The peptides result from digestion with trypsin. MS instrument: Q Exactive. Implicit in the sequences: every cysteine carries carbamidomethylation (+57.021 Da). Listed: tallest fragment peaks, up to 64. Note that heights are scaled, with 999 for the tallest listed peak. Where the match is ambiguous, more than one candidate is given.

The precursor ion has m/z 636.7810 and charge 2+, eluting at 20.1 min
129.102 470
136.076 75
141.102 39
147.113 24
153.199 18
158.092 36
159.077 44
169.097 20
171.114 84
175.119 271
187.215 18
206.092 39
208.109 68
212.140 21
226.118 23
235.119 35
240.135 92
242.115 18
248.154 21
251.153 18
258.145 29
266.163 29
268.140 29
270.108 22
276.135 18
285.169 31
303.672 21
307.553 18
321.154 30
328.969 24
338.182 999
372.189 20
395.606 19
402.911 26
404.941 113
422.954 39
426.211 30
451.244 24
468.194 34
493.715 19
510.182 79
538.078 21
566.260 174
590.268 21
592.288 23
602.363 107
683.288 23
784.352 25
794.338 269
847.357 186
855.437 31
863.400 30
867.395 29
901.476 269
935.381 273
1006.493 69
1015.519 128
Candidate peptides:
  [Delta:H(2)C(2)]-DQRPCHDYR (prob. 0.85)
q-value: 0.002 | Residues the ladder does not order: P4-C5, H6-D7
Marked peaks:
338.182	y2
935.381	b7
175.119	y1
847.357	y6
566.260	y8^2
136.076	imm(Y)
158.092	y1-17
468.194	b7^2
285.169	internal QR
321.154	y2-17
426.211	b3
683.288	b5
270.108	b2
590.268	y4
493.715	y7-17^2
242.115	a2